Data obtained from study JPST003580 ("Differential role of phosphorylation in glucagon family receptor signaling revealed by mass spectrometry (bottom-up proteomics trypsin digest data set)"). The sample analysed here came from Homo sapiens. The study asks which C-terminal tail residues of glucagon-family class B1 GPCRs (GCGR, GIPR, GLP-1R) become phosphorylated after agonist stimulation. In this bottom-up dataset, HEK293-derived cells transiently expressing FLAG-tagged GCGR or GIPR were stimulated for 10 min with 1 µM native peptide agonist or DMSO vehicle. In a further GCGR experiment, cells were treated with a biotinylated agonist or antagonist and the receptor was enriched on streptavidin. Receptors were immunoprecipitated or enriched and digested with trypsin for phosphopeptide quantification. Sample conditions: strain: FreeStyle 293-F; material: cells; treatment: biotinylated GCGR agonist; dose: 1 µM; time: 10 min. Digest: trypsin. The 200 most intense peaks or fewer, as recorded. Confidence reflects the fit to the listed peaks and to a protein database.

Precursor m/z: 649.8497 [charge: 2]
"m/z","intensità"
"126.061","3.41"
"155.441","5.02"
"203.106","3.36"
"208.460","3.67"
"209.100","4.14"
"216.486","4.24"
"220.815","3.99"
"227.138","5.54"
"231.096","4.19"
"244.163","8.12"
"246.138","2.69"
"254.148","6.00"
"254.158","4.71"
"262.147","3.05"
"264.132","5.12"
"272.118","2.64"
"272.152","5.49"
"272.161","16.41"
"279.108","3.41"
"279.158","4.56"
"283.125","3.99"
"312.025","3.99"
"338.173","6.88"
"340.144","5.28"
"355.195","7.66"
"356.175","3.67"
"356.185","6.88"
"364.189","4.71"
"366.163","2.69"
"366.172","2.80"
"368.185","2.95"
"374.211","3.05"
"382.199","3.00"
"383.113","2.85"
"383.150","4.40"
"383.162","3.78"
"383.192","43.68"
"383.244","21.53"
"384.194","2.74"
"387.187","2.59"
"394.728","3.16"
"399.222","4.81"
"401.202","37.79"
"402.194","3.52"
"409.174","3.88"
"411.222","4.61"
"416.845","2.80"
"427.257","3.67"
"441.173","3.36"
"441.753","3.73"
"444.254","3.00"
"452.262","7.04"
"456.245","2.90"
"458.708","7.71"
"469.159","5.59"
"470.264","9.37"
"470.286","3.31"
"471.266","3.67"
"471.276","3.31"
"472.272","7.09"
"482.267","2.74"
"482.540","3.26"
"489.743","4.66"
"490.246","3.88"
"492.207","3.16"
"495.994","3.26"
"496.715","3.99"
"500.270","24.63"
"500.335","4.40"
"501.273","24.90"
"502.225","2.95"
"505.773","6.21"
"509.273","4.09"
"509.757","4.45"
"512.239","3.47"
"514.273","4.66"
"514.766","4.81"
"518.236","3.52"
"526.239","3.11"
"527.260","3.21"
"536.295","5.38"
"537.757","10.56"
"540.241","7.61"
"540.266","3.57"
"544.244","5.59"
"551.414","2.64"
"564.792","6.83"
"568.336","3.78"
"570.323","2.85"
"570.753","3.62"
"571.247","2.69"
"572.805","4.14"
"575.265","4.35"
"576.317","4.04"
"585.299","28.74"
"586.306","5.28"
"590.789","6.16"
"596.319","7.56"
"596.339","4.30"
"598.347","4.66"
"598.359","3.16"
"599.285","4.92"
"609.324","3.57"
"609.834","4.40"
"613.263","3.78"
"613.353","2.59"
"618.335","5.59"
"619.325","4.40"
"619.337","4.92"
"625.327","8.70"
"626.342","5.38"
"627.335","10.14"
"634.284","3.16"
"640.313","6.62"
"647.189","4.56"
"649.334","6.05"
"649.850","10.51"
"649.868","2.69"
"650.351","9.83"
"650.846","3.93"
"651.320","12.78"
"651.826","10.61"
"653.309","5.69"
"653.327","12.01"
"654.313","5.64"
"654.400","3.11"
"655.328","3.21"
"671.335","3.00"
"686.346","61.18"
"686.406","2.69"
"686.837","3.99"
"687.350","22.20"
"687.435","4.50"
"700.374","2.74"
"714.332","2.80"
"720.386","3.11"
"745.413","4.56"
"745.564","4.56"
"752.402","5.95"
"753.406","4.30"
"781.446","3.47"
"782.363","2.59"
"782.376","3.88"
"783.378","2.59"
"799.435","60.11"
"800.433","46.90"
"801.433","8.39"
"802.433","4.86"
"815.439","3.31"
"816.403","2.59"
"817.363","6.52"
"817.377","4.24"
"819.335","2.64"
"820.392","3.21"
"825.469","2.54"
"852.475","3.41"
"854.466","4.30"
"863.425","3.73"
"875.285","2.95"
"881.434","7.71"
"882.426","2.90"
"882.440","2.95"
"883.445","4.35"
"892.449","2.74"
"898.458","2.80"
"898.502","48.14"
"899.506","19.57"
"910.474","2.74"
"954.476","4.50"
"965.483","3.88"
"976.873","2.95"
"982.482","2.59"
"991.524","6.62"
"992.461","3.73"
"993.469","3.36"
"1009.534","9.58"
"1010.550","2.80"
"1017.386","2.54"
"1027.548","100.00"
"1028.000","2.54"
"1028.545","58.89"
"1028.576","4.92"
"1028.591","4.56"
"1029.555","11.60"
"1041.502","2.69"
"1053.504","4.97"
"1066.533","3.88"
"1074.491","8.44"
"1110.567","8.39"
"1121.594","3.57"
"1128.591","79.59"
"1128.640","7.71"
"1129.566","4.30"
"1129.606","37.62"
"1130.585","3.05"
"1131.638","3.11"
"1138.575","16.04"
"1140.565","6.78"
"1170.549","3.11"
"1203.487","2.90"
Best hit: [Carbamidomethyl]-LTEVLTDSHVK (prob. 75%); or anything else (prob. 25%)
Neutral mass: 1297.685 Da
Fragment matches:
* 383.24 = y3
* 470.26 = y4
* 585.30 = y5
* 686.35 = y6
* 799.44 = y7
* 898.50 = y8
* 1027.55 = y9
* 514.27 = y9^2
* 1128.59 = y10
* 564.79 = y10^2
* 272.16 = b2
* 401.20 = b3
* 500.27 = b4
* 613.35 = b5
* 1053.50 = b9
* 527.26 = b9^2
* 452.26 = y4-H2O
* 1009.53 = y9-H2O
* 1110.57 = y10-H2O
* 254.15 = b2-H2O
* 383.19 = b3-H2O
* 482.27 = b4-H2O
* 898.46 = b8-H2O
* 244.16 = a2
* 649.85 = precursor^2
* 231.10 = int. TE
* 441.17 = int. TDSH
* 384.19 = b3-H2O+i
* 471.27 = y4+i
* 586.31 = y5+i
* 650.35 = precursor^2+i
* 687.35 = y6+i
* 800.43 = y7+i
* 801.43 = y7+2i
* 802.43 = y7+3i
* 899.51 = y8+i
* 1028.55 = y9+i
* 1029.56 = y9+2i